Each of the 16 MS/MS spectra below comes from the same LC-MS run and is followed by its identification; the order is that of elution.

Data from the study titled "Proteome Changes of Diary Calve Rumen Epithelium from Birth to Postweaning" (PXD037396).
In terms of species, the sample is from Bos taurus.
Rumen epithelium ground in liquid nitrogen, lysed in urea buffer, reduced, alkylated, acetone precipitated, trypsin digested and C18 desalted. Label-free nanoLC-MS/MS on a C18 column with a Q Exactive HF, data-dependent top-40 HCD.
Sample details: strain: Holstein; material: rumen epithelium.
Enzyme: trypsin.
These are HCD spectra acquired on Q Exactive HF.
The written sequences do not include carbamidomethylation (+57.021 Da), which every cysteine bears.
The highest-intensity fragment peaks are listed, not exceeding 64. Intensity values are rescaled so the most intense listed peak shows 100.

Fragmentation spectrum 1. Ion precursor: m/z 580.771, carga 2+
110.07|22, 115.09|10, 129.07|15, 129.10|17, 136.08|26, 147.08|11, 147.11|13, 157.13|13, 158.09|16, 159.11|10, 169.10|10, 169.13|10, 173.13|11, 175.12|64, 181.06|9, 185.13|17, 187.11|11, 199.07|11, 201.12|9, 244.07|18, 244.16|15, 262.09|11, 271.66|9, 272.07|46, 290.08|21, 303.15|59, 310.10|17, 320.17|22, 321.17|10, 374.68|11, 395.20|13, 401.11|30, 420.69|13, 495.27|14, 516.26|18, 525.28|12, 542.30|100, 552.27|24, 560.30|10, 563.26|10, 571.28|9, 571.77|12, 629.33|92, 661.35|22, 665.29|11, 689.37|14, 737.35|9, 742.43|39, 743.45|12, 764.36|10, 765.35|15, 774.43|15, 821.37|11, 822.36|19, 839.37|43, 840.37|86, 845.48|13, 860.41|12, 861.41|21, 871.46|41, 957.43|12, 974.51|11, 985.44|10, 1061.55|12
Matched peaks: {"175.12": "y1 +R", "542.30": "y5", "271.66": "y5(2+)", "629.33": "y6 +S", "742.43": "y7 +L", "871.46": "y8 +E", "516.26": "y9(2+) +C", "290.08": "b2 +EC", "158.09": "y1-17", "525.28": "y5-17", "272.07": "b2-18", "401.11": "b3-18", "262.09": "a2", "571.77": "prec-18(2+)"}
Candidates:
1) ECELSPGVNR - confident, 99%
Mods: only the fixed ones
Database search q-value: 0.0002

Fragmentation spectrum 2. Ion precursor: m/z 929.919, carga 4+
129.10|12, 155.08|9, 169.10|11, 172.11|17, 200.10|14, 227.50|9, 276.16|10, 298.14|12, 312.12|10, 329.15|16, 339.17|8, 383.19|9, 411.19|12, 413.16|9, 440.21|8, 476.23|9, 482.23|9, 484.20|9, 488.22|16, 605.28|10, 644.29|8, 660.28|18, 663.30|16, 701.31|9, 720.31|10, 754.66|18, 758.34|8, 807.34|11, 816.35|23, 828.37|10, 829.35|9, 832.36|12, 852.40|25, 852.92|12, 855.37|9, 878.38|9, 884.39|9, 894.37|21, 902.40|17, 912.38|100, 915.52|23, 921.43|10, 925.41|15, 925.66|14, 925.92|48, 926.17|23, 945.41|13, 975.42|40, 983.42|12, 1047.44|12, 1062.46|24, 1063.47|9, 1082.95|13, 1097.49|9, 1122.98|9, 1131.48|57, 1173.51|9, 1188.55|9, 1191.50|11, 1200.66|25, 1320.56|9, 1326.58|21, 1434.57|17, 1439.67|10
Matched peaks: {"276.16": "y2 +EK", "476.23": "y4 +AE", "605.28": "y5 +E", "720.31": "y6 +D", "807.34": "y7 +S", "878.38": "y8 +A", "975.42": "y9 +P", "488.22": "y9(2+)", "1062.46": "y10 +S", "1191.50": "y11 +E", "1320.56": "y12 +E", "1434.57": "y13 +N", "832.36": "y15(2+) +TK", "925.41": "y17(2+) +GE", "200.10": "b2 +QA", "329.15": "b3 +E", "129.10": "y1-18", "1173.51": "y11-18", "312.12": "b3-17", "411.19": "b4-17", "482.23": "b5-17", "1326.58": "b12-17", "663.30": "b12-18(2+)", "1439.67": "b13-17", "925.92": "b17-17(2+)", "172.11": "a2", "925.66": "prec-17(4+)", "298.14": "internal PAE"}
Candidates:
1) QAEVANQETKEDLPAENGETKNEESPASDEAEEK - probable, 90%
Mods: none
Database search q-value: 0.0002

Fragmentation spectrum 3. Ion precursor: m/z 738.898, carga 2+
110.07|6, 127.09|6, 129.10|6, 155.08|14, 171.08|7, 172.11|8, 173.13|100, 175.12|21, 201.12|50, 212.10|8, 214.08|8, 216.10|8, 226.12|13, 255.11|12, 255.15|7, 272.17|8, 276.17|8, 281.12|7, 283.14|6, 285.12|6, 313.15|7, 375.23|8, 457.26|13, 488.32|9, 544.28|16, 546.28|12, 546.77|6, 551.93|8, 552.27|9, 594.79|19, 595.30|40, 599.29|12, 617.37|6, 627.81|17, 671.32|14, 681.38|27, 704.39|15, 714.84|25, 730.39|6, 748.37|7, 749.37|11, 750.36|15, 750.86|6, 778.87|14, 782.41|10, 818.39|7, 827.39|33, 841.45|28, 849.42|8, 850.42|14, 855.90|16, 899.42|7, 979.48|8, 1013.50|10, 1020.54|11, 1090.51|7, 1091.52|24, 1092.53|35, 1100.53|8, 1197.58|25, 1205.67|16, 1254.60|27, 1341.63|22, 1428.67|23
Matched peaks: {"175.12": "y1 +R", "457.26": "y4 +GPQ", "782.41": "y7 +PVE", "1205.67": "y11", "681.38": "y12(2+) +R", "1020.54": "b9", "255.11": "b2-17", "730.39": "prec-17(2+)"}
Candidates:
1) DRPQVVPVEGPQR - probable, 90%
Mods: none
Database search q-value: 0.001

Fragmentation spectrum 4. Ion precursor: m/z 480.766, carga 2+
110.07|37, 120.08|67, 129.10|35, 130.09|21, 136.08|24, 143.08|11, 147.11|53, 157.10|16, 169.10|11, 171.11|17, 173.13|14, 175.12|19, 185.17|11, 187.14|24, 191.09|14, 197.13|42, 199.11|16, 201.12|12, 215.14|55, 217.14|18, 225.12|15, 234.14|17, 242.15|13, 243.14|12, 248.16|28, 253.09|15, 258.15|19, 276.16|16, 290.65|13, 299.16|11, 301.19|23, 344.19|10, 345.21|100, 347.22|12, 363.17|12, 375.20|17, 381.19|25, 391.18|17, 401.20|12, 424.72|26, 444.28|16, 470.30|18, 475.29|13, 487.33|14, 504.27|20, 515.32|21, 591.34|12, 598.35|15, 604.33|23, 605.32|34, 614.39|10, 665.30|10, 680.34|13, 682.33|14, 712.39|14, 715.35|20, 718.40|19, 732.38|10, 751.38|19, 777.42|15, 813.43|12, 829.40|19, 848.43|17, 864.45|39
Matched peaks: {"147.11": "y1 +K", "276.16": "y2 +E", "391.18": "y3 +D", "504.27": "y4 +L", "605.32": "y5 +T", "718.40": "y6 +L", "243.14": "b2 +EL", "129.10": "y1-18", "130.09": "y1-17", "258.15": "y2-18", "225.12": "b2-18", "215.14": "a2"}
Candidates:
1) ELLTLDEK - probable, 95%
Mods: none
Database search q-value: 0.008
Apparently also in the isolation window: KDHPFGFVAVPTK/3 at m/z 481.60, with y2 248.16, y3 345.21, b3 381.19, y4 444.28, y5 515.32, y6 614.39, b6 682.33, b7 829.40

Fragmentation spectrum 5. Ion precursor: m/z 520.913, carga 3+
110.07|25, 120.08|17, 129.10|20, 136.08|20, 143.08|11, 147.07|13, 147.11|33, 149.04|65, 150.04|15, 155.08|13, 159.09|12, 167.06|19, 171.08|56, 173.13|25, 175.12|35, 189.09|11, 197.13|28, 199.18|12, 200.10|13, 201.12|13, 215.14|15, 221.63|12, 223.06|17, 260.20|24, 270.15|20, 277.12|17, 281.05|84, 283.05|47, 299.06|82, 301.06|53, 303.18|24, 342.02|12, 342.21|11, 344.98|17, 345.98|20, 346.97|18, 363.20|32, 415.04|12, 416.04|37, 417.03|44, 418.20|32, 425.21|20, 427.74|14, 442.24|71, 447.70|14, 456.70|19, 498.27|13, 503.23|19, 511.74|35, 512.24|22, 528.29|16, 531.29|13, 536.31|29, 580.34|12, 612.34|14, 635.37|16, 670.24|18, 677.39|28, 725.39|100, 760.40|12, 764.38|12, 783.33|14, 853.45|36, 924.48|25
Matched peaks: {"175.12": "y1 +R", "303.18": "y3 +GA", "418.20": "y4 +D", "531.29": "y5 +L", "760.40": "y8 +AAS", "670.24": "b5-18", "783.33": "b6-18", "110.07": "H immonium", "136.08": "Y immonium"}
Candidates:
1) EEYEHLAASLDGAR - probable, 90%
Mods: none
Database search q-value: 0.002

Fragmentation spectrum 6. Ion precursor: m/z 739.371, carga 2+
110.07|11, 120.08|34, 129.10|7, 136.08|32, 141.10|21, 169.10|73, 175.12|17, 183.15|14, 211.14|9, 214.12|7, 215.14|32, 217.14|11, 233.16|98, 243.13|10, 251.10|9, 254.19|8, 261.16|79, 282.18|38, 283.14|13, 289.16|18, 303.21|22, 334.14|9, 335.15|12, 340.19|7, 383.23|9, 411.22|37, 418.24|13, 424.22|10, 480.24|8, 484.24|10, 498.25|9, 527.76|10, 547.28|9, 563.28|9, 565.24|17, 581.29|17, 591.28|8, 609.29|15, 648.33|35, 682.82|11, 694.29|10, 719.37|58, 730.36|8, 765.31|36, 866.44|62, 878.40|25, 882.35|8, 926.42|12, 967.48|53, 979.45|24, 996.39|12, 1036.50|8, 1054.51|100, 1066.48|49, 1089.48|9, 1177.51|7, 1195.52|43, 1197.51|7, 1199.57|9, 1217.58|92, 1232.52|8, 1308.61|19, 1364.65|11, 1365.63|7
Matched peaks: {"303.21": "y2 +RK", "418.24": "y3 +D", "547.28": "y4 +E", "648.33": "y5 +T", "719.37": "y6 +A", "866.44": "y7 +F", "967.48": "y8 +T", "484.24": "y8(2+)", "1054.51": "y9 +S", "527.76": "y9(2+)", "1217.58": "y10 +Y", "609.29": "y10(2+)", "1364.65": "y11 +F", "682.82": "y11(2+)", "261.16": "b2 +LF", "424.22": "b3 +Y", "129.10": "y1-18", "1036.50": "y9-18", "1199.57": "y10-18", "233.16": "a2", "730.36": "prec-18(2+)", "251.10": "internal YS", "120.08": "F immonium", "136.08": "Y immonium"}
Candidates:
1) LFYSTFATEDRK - confident, 99%
Mods: none
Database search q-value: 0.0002

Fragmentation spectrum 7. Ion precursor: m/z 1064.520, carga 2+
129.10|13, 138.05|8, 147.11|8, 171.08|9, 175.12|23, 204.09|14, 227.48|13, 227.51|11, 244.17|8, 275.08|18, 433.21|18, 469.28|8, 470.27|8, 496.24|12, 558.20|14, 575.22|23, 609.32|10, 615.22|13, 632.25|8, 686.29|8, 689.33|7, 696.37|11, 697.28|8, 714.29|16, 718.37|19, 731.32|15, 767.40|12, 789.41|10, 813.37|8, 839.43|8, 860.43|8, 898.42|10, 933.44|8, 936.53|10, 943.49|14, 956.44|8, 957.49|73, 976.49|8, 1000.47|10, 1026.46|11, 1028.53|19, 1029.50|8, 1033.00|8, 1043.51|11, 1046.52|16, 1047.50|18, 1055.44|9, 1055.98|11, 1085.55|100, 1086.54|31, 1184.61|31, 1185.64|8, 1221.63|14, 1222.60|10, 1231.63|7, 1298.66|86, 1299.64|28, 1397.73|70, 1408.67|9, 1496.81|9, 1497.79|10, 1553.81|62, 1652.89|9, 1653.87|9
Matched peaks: {"175.12": "y1 +R", "718.37": "y7", "789.41": "y8 +A", "860.43": "y9 +A", "957.49": "y10 +P", "1028.53": "y11 +A", "1085.55": "y12 +G", "1184.61": "y13 +V", "1298.66": "y14 +N", "1397.73": "y15 +V", "1496.81": "y16 +V", "1553.81": "y17 +G", "1652.89": "y18 +V", "575.22": "b5", "632.25": "b6 +G", "731.32": "b7 +V", "1043.51": "b10 +VNV", "558.20": "b5-17", "615.22": "b6-17", "714.29": "b7-17", "813.37": "b8-17", "1026.46": "b10-17", "275.08": "internal NC"}
Candidates:
1) SNCNVGVVNVGAPAAGMNAAVR - confident, 98%
Mods: only the fixed ones
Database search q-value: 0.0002

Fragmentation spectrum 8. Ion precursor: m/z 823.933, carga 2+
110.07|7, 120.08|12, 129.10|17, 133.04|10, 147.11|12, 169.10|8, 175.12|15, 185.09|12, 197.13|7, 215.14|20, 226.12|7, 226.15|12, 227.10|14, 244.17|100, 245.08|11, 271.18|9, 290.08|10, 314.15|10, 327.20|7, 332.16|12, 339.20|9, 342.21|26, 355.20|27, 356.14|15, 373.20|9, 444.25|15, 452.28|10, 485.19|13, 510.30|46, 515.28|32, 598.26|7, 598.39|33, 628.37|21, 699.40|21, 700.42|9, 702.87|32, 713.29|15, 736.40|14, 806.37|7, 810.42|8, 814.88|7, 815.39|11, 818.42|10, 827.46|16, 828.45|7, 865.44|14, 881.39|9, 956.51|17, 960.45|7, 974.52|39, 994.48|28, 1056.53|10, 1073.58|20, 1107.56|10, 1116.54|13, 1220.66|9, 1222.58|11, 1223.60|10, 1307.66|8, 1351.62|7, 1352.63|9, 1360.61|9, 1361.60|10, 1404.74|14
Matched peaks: {"147.11": "y1 +K", "974.52": "y9", "1073.58": "y10 +V", "1220.66": "y11 +F", "1307.66": "y12 +S", "1404.74": "y13 +P", "702.87": "y13(2+)", "129.10": "y1-18", "956.51": "y9-18", "215.14": "a2", "120.08": "F immonium"}
Candidates:
1) ELPSFVGKVDEEGLK - probable, 90%
Mods: none
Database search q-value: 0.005
Apparently also in the isolation window: KAAAPAPEEELDECEQALAAEPK/3 at m/z 823.06, with y2 244.17, b3 271.18, b4 342.21, y4 444.25, b6 510.30, y5 515.28, y6 628.37, y7 699.40, b8 736.40, y8 827.46, b9 865.44, b10 994.48, b11 1107.56, y10 1116.54, y12 1360.61

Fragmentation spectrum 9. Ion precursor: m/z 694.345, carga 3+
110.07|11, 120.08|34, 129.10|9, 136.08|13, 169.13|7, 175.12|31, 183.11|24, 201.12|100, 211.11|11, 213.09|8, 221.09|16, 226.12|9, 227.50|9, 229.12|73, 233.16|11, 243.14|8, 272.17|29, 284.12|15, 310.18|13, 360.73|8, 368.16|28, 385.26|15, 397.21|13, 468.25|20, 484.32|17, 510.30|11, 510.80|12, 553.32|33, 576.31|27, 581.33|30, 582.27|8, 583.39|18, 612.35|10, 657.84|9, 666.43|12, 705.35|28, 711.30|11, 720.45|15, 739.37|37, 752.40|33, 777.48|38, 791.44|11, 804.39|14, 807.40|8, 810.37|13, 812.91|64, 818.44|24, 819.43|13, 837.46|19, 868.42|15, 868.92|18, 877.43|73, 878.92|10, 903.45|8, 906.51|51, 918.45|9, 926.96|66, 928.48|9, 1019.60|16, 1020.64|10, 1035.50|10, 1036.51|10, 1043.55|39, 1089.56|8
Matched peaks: {"175.12": "y1 +R", "576.31": "y5", "705.35": "y6 +E", "818.44": "y7 +L", "1043.55": "y9 +PQ", "657.84": "y11(2+) +RD", "739.37": "y12(2+) +Y", "812.91": "y13(2+) +F", "877.43": "y14(2+) +E", "926.96": "y15(2+) +V", "229.12": "b2 +EV", "928.48": "y8-18", "804.39": "y13-17(2+)", "868.42": "y14-18(2+)", "868.92": "y14-17(2+)", "918.45": "y15-17(2+)", "211.11": "b2-18", "310.18": "b3-18", "201.12": "a2", "468.25": "internal PQLE", "582.27": "internal FYRD", "120.08": "F immonium", "136.08": "Y immonium"}
Candidates:
1) EVVEFYRDPQLESNLSR - confident, 99%
Mods: none
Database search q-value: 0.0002

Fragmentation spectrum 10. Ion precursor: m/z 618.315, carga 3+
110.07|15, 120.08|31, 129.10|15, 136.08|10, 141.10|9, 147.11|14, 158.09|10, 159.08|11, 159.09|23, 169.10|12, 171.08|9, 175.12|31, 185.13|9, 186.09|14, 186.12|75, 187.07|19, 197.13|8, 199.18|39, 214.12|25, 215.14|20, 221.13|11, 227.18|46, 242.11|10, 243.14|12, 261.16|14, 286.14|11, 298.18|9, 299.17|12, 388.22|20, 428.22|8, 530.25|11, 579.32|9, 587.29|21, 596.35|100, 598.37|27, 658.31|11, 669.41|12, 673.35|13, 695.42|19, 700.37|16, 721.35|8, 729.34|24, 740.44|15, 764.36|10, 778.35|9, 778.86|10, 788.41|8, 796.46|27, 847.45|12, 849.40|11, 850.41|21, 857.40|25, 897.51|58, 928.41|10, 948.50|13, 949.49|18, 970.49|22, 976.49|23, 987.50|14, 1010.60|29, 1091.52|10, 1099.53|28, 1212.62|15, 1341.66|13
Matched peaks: {"175.12": "y1 +R", "530.25": "y4 +HSM", "658.31": "y5 +Q", "729.34": "y6 +A", "857.40": "y7 +Q", "970.49": "y8 +L", "1099.53": "y9 +E", "1212.62": "y10 +I", "1341.66": "y11 +E", "214.12": "b2 +NV", "158.09": "y1-17", "186.12": "a2", "299.17": "internal NAL", "428.22": "internal NALE", "110.07": "H immonium"}
Candidates:
1) NVNALEIELQAQHSMR - confident, 99%
Mods: none
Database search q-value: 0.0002
Apparently also in the isolation window: RAPFDLFENK/2 at m/z 618.82, with y1 147.11, y2 261.16, b5 587.29, b6 700.37, b7 847.45, b8 976.49

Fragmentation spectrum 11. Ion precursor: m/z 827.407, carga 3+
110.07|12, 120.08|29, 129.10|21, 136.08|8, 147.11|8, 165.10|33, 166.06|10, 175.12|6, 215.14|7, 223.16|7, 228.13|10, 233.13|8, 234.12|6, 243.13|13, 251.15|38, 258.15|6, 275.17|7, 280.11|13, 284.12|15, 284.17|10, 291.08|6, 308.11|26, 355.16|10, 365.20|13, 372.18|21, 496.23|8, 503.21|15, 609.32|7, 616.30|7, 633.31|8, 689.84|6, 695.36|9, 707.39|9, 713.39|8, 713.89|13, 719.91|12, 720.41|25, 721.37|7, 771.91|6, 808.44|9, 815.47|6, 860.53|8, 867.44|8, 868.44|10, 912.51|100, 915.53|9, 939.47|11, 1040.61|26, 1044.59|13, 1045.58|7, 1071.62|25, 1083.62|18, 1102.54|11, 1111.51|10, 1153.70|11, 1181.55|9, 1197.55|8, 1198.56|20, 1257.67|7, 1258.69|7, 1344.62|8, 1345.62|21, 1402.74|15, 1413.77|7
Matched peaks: {"147.11": "y1 +K", "695.36": "y7", "808.44": "y8 +L", "939.47": "y9 +M", "1102.54": "y10 +Y", "258.15": "b2 +EK", "633.31": "b11(2+)", "689.84": "b12(2+) +L", "129.10": "y1-18", "355.16": "b3-17", "110.07": "H immonium", "136.08": "Y immonium"}
Candidates:
1) EKNQDHSALQNLYMLSSTVSSK - probable, 90%
Mods: none
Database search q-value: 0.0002

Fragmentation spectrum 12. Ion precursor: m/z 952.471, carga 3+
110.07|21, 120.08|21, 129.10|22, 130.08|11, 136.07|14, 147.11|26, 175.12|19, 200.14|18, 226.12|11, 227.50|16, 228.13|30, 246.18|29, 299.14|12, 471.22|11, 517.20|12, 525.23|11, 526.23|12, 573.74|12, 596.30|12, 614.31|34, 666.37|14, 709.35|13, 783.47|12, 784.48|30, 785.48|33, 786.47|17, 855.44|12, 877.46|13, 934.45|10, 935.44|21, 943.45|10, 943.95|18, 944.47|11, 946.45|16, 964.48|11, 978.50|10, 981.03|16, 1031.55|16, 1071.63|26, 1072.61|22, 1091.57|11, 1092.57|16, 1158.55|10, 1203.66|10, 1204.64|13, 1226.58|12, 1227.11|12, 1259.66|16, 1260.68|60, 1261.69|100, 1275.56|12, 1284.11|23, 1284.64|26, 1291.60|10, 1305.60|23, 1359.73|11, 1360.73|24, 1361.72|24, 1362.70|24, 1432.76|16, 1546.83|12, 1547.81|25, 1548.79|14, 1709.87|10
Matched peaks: {"147.11": "y1 +K", "246.18": "y2 +V", "964.48": "y8", "1546.83": "y13", "1284.11": "y21(2+)", "517.20": "b8(2+)", "573.74": "b9(2+) +L", "1305.60": "b21(2+)", "129.10": "y1-18", "130.08": "y1-17", "946.45": "y8-18", "110.07": "H immonium", "120.08": "F immonium", "136.07": "Y immonium"}
Candidates:
1) CKDDEFTHLYTLIVRPNNTYEVK - probable, 90%
Mods: only the fixed ones
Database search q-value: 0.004

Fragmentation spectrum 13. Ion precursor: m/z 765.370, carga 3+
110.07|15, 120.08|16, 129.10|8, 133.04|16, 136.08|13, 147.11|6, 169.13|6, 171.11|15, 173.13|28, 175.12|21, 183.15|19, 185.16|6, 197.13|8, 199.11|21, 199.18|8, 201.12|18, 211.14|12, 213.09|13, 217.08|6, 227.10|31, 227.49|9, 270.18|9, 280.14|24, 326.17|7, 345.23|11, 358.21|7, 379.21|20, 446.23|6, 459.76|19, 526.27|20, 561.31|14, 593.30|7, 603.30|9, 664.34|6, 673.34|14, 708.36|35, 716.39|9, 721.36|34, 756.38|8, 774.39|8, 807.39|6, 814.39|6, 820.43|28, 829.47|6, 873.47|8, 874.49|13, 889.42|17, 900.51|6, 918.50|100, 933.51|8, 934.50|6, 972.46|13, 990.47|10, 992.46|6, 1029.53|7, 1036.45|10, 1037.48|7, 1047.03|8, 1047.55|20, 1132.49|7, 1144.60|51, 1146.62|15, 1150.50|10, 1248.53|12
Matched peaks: {"175.12": "y1 +R", "345.23": "y3 +LG", "561.31": "y5 +SE", "708.36": "y6 +F", "918.50": "y8 +PL", "459.76": "y8(2+)", "1047.55": "y9 +E", "1144.60": "y10 +P", "280.14": "b3 +AAH", "379.21": "b4 +V", "526.27": "b5 +F", "673.34": "b6 +F", "774.39": "b7 +T", "889.42": "b8 +D", "990.47": "b9 +T", "1150.50": "b10 +C", "900.51": "y8-18", "1029.53": "y9-18", "756.38": "b7-18", "972.46": "b9-18", "1132.49": "b10-18", "171.11": "internal LG", "183.15": "internal PL-28", "199.11": "internal PE-28", "211.14": "internal PL", "217.08": "internal TD", "227.10": "internal PE", "110.07": "H immonium", "120.08": "F immonium", "133.04": "C(cam) immonium"}
Candidates:
1) AAHVFFTDTCPEPLFSELGR - confident, 99%
Mods: only the fixed ones
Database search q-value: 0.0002

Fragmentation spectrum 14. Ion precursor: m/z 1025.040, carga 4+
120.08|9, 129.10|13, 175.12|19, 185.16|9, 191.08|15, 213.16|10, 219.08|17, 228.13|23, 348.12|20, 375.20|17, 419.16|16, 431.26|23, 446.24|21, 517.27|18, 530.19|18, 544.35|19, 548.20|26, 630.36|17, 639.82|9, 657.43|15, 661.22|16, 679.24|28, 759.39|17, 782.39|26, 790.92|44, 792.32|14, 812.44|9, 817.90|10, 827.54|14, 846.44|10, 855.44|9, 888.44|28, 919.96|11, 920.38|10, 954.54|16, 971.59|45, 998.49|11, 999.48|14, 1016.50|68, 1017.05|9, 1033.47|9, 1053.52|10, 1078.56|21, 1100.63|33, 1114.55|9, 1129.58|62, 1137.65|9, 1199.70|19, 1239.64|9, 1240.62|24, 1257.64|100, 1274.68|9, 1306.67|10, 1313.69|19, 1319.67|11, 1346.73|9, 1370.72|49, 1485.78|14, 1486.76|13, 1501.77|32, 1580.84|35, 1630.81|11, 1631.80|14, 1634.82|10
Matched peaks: {"431.26": "y4", "544.35": "y5 +L", "657.43": "y6 +L", "827.54": "y8 +GL", "971.59": "y10 +GS", "1100.63": "y11 +E", "1199.70": "y12 +V", "1346.73": "y13 +M(+15.99)", "1306.67": "y24(2+)", "228.13": "b2 +VQ", "1137.65": "b10", "1485.78": "b13 +FSN", "1319.67": "b23(2+)", "129.10": "y1-18", "120.08": "F immonium"}
Candidates:
1) VQKPVNVQMLFSNPLDEPVKDCVLM(+15.99)VEGSGLLLGNLK - probable, 90%
Mods: oxidation on M25
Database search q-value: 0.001

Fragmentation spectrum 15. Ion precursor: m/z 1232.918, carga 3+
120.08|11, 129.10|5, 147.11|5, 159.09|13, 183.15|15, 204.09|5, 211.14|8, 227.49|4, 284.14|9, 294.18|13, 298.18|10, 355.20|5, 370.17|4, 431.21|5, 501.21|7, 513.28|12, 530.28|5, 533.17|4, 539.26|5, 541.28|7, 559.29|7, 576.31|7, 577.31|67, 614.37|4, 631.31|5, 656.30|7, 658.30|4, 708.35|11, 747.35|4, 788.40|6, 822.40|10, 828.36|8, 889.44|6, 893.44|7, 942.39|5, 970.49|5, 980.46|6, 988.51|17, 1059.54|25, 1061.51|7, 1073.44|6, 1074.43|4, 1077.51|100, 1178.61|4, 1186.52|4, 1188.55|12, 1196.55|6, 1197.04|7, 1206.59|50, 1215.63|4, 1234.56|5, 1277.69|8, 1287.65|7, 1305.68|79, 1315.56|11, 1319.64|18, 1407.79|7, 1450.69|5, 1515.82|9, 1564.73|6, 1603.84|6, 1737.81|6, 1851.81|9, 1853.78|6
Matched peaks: {"147.11": "y1 +K", "294.18": "y2 +F", "577.31": "y4 +PW", "708.35": "y5 +M", "822.40": "y6 +N", "893.44": "y7 +A", "980.46": "y8 +S", "1077.51": "y9 +P", "539.26": "y9(2+)", "1319.64": "y11 +LE", "1450.69": "y12 +M", "1851.81": "y16", "1196.55": "y21(2+)", "576.31": "b5", "788.40": "b7 +PD", "889.44": "b8 +T", "988.51": "b9 +V", "1059.54": "b10 +A", "530.28": "b10(2+)", "1305.68": "b12 +FV", "1515.82": "b14 +PI", "129.10": "y1-18", "1188.55": "y10-18", "559.29": "b5-17", "970.49": "b9-18", "1287.65": "b12-18", "1277.69": "a12", "183.15": "internal PI-28", "211.14": "internal PI", "284.14": "internal PW", "298.18": "internal PIS", "355.20": "internal PISG", "370.17": "internal PSAN", "431.21": "internal PWF", "501.21": "internal PSANM", "541.28": "internal PISGW", "631.31": "internal PDTVAF", "120.08": "F immonium", "159.09": "W immonium"}
Candidates:
1) KIGYNPDTVAFVPISGWNGDDMLEPSANMPWFK - confident, 98%
Mods: none
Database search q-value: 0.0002

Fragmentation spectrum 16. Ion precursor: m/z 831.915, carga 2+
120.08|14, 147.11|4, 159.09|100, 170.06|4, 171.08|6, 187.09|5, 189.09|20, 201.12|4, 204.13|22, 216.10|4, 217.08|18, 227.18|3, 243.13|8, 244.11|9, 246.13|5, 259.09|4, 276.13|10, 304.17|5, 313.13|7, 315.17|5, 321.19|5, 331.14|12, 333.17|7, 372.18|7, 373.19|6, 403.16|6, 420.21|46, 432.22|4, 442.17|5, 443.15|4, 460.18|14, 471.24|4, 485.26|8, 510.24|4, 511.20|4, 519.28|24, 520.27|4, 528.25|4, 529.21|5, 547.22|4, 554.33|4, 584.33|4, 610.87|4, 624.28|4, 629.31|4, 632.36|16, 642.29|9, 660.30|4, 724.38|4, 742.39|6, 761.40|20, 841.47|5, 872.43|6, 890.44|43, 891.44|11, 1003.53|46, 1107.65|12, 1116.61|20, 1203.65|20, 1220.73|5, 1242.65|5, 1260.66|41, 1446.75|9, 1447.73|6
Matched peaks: {"147.11": "y1 +K", "204.13": "y2 +G", "420.21": "y4 +SE", "519.28": "y5 +V", "632.36": "y6 +L", "761.40": "y7 +E", "890.44": "y8 +E", "1003.53": "y9 +L", "1116.61": "y10 +L", "1203.65": "y11 +S", "1260.66": "y12 +G", "1446.75": "y13 +W", "217.08": "b2 +SE", "403.16": "b3 +W", "460.18": "b4 +G", "547.22": "b5 +S", "660.30": "b6 +L", "315.17": "y3-18", "872.43": "y8-18", "1242.65": "y12-18", "442.17": "b4-18", "529.21": "b5-18", "642.29": "b6-18", "189.09": "a2", "201.12": "internal SL", "243.13": "internal LE", "244.11": "internal WG", "259.09": "internal EE", "331.14": "internal WGS", "372.18": "internal LEE", "471.24": "internal EELV", "485.26": "internal LLEE", "159.09": "W immonium"}
Candidates:
1) SEWGSLLEELVSEGK - confident, 99%
Mods: none
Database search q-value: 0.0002